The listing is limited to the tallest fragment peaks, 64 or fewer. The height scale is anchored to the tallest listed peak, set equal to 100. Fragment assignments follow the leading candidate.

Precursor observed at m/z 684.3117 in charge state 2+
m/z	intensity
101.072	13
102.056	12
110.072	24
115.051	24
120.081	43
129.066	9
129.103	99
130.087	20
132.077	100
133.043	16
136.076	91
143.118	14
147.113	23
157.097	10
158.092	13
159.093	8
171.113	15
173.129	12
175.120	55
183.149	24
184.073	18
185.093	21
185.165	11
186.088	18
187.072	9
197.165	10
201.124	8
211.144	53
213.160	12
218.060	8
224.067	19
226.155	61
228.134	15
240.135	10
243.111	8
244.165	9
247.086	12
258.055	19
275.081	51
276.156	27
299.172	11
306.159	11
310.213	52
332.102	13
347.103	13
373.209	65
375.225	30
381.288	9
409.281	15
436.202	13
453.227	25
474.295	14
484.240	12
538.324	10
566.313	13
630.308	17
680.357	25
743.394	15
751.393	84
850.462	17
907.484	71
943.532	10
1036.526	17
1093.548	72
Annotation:
| m/z | ion |
|---|---|
| 102.056 | Imm-E |
| 120.081 | Imm-F |
| 133.043 | Imm-C(cam) |
| 158.092 | y1-NH3 |
| 175.120 | y1 |
| 228.134 | GVA internal |
| 247.086 | a2 |
| 258.055 | b2-NH3 |
| 275.081 | b2 |
| 299.172 | ANI internal |
| 306.159 | y2 |
| 332.102 | b3 |
| 347.103 | C[Carbamidomethyl]GE internal |
| 436.202 | y3-NH3 |
| 453.227 | y3 |
| 566.313 | y4 |
| 680.357 | y5 |
| 751.393 | y6 |
| 850.462 | y7 |
| 907.484 | y8 |
| 1036.526 | y9 |
| 1093.548 | y10 |
Potential peptides:
#1 NC[Carbamidomethyl]GEGVANIFMR (very high)
Modified residues: carbamidomethylation on C2 | Elemental formula: C56H90N18O18S2 | Error: -2.4 ppm | Share of listed intensity explained: 37% | Backbone bonds with an ion: 10 of 11 | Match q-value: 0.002 | From protein: UDP-galactopyranose mutase (NCU01824, Q1K582) | Protein positions: 147-158 | Species: Neurospora crassa | Order not shown by the fragments: N1-C2

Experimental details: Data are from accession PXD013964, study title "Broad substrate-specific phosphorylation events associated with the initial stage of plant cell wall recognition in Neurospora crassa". The sample was obtained from Neurospora crassa. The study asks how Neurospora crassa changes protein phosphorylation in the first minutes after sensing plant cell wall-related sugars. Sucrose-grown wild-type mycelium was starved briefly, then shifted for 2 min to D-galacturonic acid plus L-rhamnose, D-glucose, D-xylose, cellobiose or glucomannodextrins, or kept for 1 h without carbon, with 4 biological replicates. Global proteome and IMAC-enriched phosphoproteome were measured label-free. Sample details: strain: FGSC 2489; genotype: wild type; medium: Vogel's salts, pre-grown on 2% sucrose; treatment: D-galacturonic acid + L-rhamnose; dose: 1 mM each; time: 2 minute. The digest was prepared with trypsin. What were the spectra measured on? Q Exactive.